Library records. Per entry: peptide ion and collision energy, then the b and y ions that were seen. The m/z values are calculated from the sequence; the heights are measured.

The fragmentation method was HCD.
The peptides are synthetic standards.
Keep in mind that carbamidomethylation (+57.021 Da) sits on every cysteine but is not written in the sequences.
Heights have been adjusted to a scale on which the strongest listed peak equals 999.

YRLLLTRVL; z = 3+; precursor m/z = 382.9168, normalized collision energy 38
132.102 82 y_1
231.170 62 y_2
320.172 999 b_2
387.271 124 y_3
433.256 463 b_3
488.319 937 y_4
546.340 278 b_4
601.403 412 y_5
659.424 31 b_5
714.487 21 y_6

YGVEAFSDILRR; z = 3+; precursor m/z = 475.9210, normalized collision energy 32
175.119 150 y_1
221.092 230 b_2
279.198 190 y_4²⁺
320.160 30 b_3
336.711 20 y_5²⁺
380.227 40 y_6²⁺
444.304 10 y_3
453.761 120 y_7²⁺
489.280 440 y_8²⁺
553.801 629 y_9²⁺
557.388 70 y_4
603.336 320 y_10²⁺
631.846 999 y_11²⁺
672.415 10 y_5
759.447 20 y_6
906.516 10 y_7
1106.595 10 y_9

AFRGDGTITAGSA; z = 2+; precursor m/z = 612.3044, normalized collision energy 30
177.087 769 y_2
234.108 390 y_3
305.146 140 y_4
406.193 170 y_5
460.235 529 b_9²⁺
524.265 210 b_11²⁺
547.262 230 b_5
567.781 160 b_12²⁺
677.346 90 y_8
705.331 390 b_7
818.416 999 b_8
919.463 759 b_9
990.500 809 b_10
1047.522 659 b_11

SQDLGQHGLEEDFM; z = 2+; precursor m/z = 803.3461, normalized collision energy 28
150.058 430 y_1
216.098 729 b_2
297.127 879 y_2
331.125 819 b_3
412.154 70 y_3
501.230 40 b_5
533.252 110 b_10²⁺
541.196 50 y_4
597.773 80 b_11²⁺
629.289 60 b_6
655.286 989 b_12²⁺
670.239 40 y_5
728.821 150 b_13²⁺
766.348 160 b_7
823.369 80 b_8
936.453 380 b_9
977.403 110 y_8
1065.496 390 b_10
1162.483 270 y_10
1194.539 300 b_11
1275.567 110 y_11
1309.566 999 b_12
1390.594 280 y_12
1456.634 180 b_13

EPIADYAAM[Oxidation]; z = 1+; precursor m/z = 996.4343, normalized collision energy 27
166.053 272 y_1
227.103 61 b_2
237.090 696 y_2
308.127 424 y_3
340.187 121 b_3
411.224 182 b_4
471.191 515 y_4
526.251 333 b_5
586.218 182 y_5
657.255 333 y_6
689.314 757 b_6
760.351 999 b_7
770.339 30 y_7
831.388 575 b_8
867.392 91 y_8

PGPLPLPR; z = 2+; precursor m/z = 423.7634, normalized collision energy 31
155.081 230 b_2
175.119 80 y_1
241.658 70 y_4²⁺
252.134 110 b_3
272.172 80 y_2
298.200 20 y_5²⁺
346.726 70 y_6²⁺
365.218 70 b_4
375.237 30 y_7²⁺
385.256 10 y_3
462.271 20 b_5
482.309 999 y_4
595.393 90 y_5
692.445 220 y_6
749.467 460 y_7

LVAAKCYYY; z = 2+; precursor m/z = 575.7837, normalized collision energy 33
182.081 728 y_1
213.160 999 b_2
284.197 214 b_3
322.183 114 b_6²⁺
345.145 228 y_2
355.234 71 b_4
483.329 29 b_5
643.360 157 b_6
668.238 100 y_4
796.333 314 y_5
806.423 314 b_7
867.371 257 y_6
938.408 913 y_7
969.486 86 b_8
1037.476 100 y_8

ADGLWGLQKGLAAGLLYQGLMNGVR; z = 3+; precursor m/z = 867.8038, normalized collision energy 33
175.119 490 y_1
187.071 90 b_2
244.093 180 b_3
331.209 170 y_3
357.177 190 b_4
445.252 230 y_4
543.256 170 b_5
576.292 310 y_5
605.833 50 b_12²⁺
669.862 180 b_14²⁺
689.376 200 y_6
713.362 100 b_7
726.404 60 b_15²⁺
746.398 999 y_7
841.420 120 b_8
874.456 679 y_8
969.515 50 b_9
1013.560 140 b_20²⁺
1026.537 110 b_10
1037.520 959 y_9
1139.621 90 b_11
1150.604 410 y_10
1210.658 100 b_12
1263.688 50 y_11
1338.716 110 b_14
1391.746 100 y_13
1451.801 60 b_15
1462.783 60 y_14